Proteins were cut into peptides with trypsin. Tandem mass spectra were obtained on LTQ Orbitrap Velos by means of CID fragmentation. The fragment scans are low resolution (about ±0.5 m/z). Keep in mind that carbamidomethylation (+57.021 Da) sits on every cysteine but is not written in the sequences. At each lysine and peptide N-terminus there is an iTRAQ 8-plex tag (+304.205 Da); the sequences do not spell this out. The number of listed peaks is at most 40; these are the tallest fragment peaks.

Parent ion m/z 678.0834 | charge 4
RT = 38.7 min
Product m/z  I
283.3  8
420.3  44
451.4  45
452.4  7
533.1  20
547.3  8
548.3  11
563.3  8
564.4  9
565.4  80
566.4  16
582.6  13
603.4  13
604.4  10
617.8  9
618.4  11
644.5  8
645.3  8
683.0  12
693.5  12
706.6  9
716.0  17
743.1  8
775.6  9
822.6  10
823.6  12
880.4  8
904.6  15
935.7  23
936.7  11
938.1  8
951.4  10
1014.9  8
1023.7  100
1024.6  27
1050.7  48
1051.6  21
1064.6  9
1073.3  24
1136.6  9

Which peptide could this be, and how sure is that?
#1 NQDECIVALHDCNGDVNK: 99%

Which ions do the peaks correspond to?
283.3 y2^2
451.4 y1
452.4 y1 iso1
547.3 b2
548.3 y2-17
565.4 y2
566.4 y2 iso1
582.6 b7^2
644.5 b3-18
645.3 b3-17
743.1 b10^2
823.6 y12^2
951.4 b5
1023.7 b15^2
1064.6 b6
1073.3 b16^2 or y16-18^2

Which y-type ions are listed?
y1, y2 and y12.

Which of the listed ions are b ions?
b2, b5, b6, b7, b10 and b15.

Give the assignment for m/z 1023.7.
The peak at m/z 1023.7 is the ion b15^2, which here means the first 15 residues (NQDECIVALHDCNGD), charge 2+.